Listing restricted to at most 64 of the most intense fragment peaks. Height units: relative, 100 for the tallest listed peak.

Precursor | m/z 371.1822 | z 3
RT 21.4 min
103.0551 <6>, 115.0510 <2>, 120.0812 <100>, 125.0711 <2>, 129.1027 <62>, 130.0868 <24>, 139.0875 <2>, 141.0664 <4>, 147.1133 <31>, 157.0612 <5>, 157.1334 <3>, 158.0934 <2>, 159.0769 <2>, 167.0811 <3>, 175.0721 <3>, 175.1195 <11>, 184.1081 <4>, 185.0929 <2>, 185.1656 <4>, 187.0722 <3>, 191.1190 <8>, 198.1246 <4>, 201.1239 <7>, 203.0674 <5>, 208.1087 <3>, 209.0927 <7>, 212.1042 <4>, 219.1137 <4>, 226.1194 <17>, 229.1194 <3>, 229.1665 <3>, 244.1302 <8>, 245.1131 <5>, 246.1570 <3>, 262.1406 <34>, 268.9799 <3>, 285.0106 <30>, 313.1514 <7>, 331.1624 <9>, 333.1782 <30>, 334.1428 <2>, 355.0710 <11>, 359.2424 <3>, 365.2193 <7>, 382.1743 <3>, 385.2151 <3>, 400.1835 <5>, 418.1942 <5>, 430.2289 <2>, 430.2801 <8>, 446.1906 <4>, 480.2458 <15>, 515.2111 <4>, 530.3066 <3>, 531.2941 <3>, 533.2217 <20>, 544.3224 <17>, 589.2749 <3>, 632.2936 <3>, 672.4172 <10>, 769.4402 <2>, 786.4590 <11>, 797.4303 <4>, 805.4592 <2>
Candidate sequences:
1) SDKSDVFADK [0.99]
Monoisotopic mass: 1110.5193 Da
Precursor error: +4.9 ppm
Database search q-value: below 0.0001
Protein match: Elongation factor Ts (tsf, A0AA87TEG1)
Position in protein: 160-169
Measured neutral mass: 1110.525 Da
Peak labels:
y1: 147.1133
y2: 262.1406
y3: 333.1782
y4: 480.2458
b2: 203.0674
b3: 331.1624
b4: 418.1942
b5: 533.2217
b6: 632.2936
y1-H2O: 129.1027
y1-NH3: 130.0868
y2-H2O: 244.1302
y2-NH3: 245.1131
b3-H2O: 313.1514
b4-H2O: 400.1835
b5-H2O: 515.2111
a2: 175.0721
internal AD-CO: 159.0769
internal AD: 187.0722
internal FA-CO: 191.1190
internal FA: 219.1137
internal FAD: 334.1428
internal KSDV: 430.2289
internal DKSD: 446.1906
Imm-F: 120.0812
Likely interfering peptide: IDPNKNALAR/3 at m/z 371.21, with y1 175.1195, b2 229.1194, y2 246.1570, y3 359.2424, y4 430.2801, y5 544.3224, y6 672.4172, y7 786.4590

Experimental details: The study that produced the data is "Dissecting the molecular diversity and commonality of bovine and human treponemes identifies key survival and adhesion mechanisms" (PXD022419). Protein digestion was performed with trypsin. Acquisition instrument: Q Exactive.